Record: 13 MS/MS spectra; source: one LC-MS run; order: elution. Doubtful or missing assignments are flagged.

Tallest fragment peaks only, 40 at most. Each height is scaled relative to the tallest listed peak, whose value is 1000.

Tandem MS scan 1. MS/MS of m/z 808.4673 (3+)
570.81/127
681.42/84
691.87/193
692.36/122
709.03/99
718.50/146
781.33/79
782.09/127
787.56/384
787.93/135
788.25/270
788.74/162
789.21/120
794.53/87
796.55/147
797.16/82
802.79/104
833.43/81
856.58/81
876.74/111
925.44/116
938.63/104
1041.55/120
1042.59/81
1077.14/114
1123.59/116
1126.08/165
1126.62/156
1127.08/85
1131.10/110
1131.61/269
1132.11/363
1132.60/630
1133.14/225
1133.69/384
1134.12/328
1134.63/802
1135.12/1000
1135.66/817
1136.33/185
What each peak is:
- y_9^2, 691.87
- b_8^2, 570.81
- b_7, 1041.55
- y_14^2, 925.44
- precursor-18^3, 802.79
- y_4, 833.43
- b_7 isotope, 1042.59
Leading candidate: [+304.2071]-LRPVAAEVYGTEEK[+304.2071]PR
Certainty: high
Molecular formula: C96[13C]14H181N25[15N]4O31
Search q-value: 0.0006

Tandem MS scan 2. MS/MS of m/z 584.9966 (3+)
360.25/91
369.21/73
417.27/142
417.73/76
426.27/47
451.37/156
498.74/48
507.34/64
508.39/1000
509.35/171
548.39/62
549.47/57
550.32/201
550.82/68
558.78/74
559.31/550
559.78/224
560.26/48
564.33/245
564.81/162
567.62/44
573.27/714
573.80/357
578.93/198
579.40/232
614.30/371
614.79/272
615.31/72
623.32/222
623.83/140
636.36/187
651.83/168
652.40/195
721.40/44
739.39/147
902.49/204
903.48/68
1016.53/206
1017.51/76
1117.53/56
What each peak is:
- y_6^2, 508.39
- precursor-18^3, 579.40
- b_3, 623.32
- y_5, 902.49
- y_3, 652.40
- b_9^2 or y_9^2, 651.83
- y_1, 451.37
- b_5-18^2, 417.27
- y_5 isotope, 903.48
- y_2-17, 548.39
- b_5^2, 426.27
- b_4-17, 721.40
Leading candidate: [+304.2071]-FGNDLHISNK[+304.2071]
Certainty: low
Not ruled out: [+304.2071]-EERTPVNDGK[+304.2071], very low
The evidence is split between these peptides.

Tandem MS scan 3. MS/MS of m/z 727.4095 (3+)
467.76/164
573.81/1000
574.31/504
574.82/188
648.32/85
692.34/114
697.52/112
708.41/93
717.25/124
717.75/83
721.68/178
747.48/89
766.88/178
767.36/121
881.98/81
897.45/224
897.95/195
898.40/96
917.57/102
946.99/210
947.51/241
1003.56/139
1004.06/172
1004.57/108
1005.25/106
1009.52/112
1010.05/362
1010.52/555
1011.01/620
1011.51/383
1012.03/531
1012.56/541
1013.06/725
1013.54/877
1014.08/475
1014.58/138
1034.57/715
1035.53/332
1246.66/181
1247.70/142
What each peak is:
- b_7^2, 573.81
- b_6-18, 1013.54
- y_9, 1034.57
- y_9 isotope, 1035.53
- y_8, 947.51
- b_13^2, 897.45
- b_14^2, 946.99
- y_11, 1246.66
- precursor-18^3, 721.68
- b_11^2, 766.88
- b_5^2, 467.76
- y_11 isotope, 1247.70
- b_15^2 or a_6, 1003.56
- b_10^2, 717.25
- b_5-17, 917.57
- b_10-18^2, 708.41
- y_6, 747.48
- y_5, 648.32
- y_15^2, 881.98
Leading candidate: [+304.2071]-LIC[+57.0215]SRPDSSLVFNVLR
Certainty: very high
Molecular formula: C90[13C]7H163N25[15N]2O27S
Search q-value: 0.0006

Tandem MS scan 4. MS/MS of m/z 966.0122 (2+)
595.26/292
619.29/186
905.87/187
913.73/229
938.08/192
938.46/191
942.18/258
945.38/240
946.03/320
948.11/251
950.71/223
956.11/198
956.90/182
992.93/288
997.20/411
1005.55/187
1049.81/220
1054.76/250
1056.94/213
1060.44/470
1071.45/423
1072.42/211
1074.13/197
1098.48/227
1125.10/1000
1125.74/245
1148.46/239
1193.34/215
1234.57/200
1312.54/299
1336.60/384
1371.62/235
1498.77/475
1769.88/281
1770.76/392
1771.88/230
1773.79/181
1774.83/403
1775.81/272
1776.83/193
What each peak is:
- y_13, 1498.77
- b_9, 1336.60
- y_11, 1312.54
- y_5, 595.26
- y_9, 1098.48
- b_3, 619.29
Leading candidate: [+304.2071]-QGETLNFLEIGYSR
Certainty: high
Molecular formula: C80[13C]7H136N20[15N]2O27
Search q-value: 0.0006

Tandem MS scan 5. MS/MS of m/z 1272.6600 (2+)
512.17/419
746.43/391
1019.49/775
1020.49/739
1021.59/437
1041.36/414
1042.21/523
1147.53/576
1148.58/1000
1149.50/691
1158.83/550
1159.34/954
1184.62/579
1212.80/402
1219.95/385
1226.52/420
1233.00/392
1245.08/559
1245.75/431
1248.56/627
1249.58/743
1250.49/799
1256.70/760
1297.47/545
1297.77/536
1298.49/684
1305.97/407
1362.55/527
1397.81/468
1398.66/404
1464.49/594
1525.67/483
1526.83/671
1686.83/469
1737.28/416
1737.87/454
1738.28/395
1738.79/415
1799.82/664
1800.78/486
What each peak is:
- y_10, 1019.49
- b_14, 1799.82
- y_13, 1248.56
- y_12, 1147.53
- b_14 isotope, 1800.78
- b_11, 1525.67
- b_9, 1397.81
- b_9 isotope, 1398.66
- b_4, 746.43
Leading candidate: [+304.2071]-LSLQNC[+57.0215]YLTGAGC[+57.0215]GVLSGTLR
Certainty: high
Molecular formula: C102[13C]7H183N29[15N]2O34S2
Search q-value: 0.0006

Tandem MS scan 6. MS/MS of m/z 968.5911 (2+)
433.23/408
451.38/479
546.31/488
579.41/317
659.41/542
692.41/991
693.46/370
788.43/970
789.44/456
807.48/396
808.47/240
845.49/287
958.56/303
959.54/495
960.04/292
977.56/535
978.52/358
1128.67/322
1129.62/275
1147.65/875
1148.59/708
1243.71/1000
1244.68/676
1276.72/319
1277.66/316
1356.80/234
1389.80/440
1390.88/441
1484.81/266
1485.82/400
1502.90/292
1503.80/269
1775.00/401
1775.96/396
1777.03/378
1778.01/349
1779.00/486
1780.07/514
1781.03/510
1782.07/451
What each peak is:
- b_3, 659.41
- precursor-18^2, 959.54
- b_2, 546.31
- y_1, 451.38
- y_9, 1390.88
- b_1, 433.23
- b_10, 1485.82
- y_8, 1277.66
Leading candidate: [+304.2071]-QLLQQTNEILK[+304.2071]
Certainty: very low

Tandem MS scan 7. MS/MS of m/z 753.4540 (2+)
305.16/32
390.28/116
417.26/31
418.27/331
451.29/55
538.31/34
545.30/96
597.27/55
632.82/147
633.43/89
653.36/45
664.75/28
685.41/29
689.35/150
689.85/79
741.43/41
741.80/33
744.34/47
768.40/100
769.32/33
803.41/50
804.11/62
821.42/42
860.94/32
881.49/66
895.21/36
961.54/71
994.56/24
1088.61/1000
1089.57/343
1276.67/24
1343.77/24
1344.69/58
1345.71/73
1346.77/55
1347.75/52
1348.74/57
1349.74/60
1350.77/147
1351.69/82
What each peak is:
- y_10, 1088.61
- y_10 isotope, 1089.57
- b_1, 418.27
- a_1, 390.28
- y_5, 545.30
- b_6, 961.54
- y_7-18, 803.41
- precursor-18^2, 744.34
- y_7, 821.42
- b_4, 685.41
Leading candidate: [+304.2071]-IPGIFELGISR
Certainty: high
Molecular formula: C64[13C]7H117N15[15N]2O18
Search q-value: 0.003

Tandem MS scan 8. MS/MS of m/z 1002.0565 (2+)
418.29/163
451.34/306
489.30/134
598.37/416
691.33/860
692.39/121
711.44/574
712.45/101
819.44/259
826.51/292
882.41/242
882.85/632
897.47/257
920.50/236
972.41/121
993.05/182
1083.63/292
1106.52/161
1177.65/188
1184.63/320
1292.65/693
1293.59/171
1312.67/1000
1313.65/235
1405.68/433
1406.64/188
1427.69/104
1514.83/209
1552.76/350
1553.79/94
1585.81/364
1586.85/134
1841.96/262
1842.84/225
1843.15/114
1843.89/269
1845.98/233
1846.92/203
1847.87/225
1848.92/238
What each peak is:
- y_9, 1312.67
- b_4, 691.33
- b_10, 1292.65
- y_3, 711.44
- b_11, 1405.68
- y_2, 598.37
- y_12, 1585.81
- b_12, 1552.76
- y_7, 1184.63
- y_1, 451.34
- y_4, 826.51
- y_6, 1083.63
- b_6, 819.44
- y_5, 897.47
- b_7, 920.50
- y_9 isotope, 1313.65
- y_11, 1514.83
- b_9, 1177.65
- b_11 isotope, 1406.64
- precursor-18^2, 993.05
- b_10 isotope, 1293.59
- b_1, 418.29
- b_8, 1106.52
- y_12 isotope, 1586.85
- b_2, 489.30
- b_4 isotope, 692.39
- y_10, 1427.69
- y_3 isotope, 712.45
- b_12 isotope, 1553.79
Leading candidate: [+304.2071]-LASDGATWADIFK[+304.2071]
Certainty: very high
Molecular formula: C80[13C]14H145N17[15N]4O26
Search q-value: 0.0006

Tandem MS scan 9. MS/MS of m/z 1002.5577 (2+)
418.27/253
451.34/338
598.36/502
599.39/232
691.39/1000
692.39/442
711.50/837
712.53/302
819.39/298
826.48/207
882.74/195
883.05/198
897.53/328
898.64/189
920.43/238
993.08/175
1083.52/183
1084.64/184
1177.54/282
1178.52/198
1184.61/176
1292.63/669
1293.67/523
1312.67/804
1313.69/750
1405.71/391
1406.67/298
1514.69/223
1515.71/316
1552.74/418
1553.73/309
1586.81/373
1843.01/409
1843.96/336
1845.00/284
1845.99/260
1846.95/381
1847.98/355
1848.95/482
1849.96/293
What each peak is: none
Leading candidate: no reliable match

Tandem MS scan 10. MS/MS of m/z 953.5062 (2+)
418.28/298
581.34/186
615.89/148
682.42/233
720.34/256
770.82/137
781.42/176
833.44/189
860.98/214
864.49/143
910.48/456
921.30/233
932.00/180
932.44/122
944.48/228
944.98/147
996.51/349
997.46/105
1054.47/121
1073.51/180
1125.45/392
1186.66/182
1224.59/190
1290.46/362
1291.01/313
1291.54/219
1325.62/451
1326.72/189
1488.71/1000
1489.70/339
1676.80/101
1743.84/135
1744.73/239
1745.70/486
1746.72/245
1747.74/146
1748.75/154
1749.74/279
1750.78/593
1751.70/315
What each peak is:
- y_13, 1488.71
- b_5, 910.48
- y_12, 1325.62
- y_10, 1125.45
- y_9, 996.51
- y_13 isotope, 1489.70
- b_1, 418.28
- y_7, 720.34
- b_3, 682.42
- precursor-18^2, 944.48
- y_11, 1224.59
- y_8, 833.44
- y_12 isotope, 1326.72
- b_2, 581.34
- b_7, 1186.66
- b_6, 1073.51
- b_4, 781.42
- y_9 isotope, 997.46
Leading candidate: [+304.2071]-LYTVEYLSNMVGGR
Certainty: very high
Molecular formula: C79[13C]7H137N19[15N]2O25S
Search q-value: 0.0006

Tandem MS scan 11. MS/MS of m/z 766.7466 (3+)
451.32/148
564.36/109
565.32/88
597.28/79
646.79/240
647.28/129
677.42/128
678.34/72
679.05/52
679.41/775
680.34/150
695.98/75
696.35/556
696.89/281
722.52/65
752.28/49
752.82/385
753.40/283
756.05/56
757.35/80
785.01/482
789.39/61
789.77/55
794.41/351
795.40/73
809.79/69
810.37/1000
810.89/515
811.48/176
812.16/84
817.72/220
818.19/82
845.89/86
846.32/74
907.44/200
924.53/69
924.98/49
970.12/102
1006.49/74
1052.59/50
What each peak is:
- b_11^2, 810.37
- y_3, 679.41
- b_9^2, 696.35
- b_10^2, 752.82
- y_4, 794.41
- b_8^2, 646.79
- y_5, 907.44
- y_3 isotope, 680.34
- y_1, 451.32
- y_2-18, 564.36
- b_4-18, 757.35
- b_7^2, 597.28
- y_6, 1006.49
- y_4 isotope, 795.40
- b_13^2, 924.53
Leading candidate: [+304.2071]-AHFDTWMVVLDPMK[+304.2071]
Certainty: high
Molecular formula: C94[13C]14H166N20[15N]4O26S2
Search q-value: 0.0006

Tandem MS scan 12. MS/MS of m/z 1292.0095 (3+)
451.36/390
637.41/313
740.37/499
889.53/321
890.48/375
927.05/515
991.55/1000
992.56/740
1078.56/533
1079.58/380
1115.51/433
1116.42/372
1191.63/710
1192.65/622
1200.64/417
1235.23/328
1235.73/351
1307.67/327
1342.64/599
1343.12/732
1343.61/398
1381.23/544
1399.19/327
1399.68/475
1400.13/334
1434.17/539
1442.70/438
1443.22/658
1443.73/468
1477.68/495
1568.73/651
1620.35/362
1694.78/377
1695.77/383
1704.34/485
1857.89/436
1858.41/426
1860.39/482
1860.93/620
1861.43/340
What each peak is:
- y_6, 991.55
- y_6 isotope, 992.56
- y_8, 1191.63
- y_8 isotope, 1192.65
- b_18^2, 1342.64
- y_7, 1078.56
- b_4, 740.37
- b_20^2, 1442.70
- b_7, 1115.51
- y_1, 451.36
- y_7 isotope, 1079.58
- b_7 isotope, 1116.42
- b_19^2, 1399.19
- y_3, 637.41
Leading candidate: [+304.2071]-ANSYPYDFVDC[+57.0215]SAIDK[+304.2071]LDLSPWASVK[+304.2071]
Certainty: high
Molecular formula: C158[13C]21H272N34[15N]6O52S
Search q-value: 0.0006

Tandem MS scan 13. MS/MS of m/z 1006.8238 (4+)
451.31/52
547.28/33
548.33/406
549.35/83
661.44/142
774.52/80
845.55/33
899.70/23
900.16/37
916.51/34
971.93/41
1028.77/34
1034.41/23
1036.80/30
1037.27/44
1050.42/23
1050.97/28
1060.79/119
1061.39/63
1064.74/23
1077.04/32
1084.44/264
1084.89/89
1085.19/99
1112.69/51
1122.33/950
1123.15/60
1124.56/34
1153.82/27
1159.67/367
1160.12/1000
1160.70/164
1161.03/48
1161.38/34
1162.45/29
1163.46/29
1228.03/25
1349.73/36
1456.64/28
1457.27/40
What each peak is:
- b_25^3, 1160.12
- y_24^3 or b_24^3, 1122.33
- y_2, 548.33
- y_3, 661.44
- b_22^3, 1060.79
- y_2 isotope, 549.35
- y_4, 774.52
- y_1, 451.31
- y_8, 1112.69
- b_19^2, 1457.27
- b_17^2, 1349.73
- y_6, 916.51
- y_5, 845.55
Leading candidate: [+304.2071]-LIELDQYLDK[+304.2071]DHYTLIDQSPVAAILPK[+304.2071]
Certainty: high
Molecular formula: C167[13C]21H302N36[15N]6O53
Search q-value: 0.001

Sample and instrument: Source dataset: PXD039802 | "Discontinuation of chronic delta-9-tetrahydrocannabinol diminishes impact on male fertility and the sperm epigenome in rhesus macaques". The sample originates from Macaca mulatta. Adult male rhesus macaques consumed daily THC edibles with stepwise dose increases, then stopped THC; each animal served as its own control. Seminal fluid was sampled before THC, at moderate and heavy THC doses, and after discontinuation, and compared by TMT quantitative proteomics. Experimental condition: run type: fraction series; material: seminal fluid; mixed conditions: pre-THC, moderate THC, heavy THC and post-discontinuation samples plus pooled reference. Cleaved with trypsin. MS/MS acquired on Orbitrap Fusion. Low-resolution MS/MS; allow 0.5 m/z on fragment masses.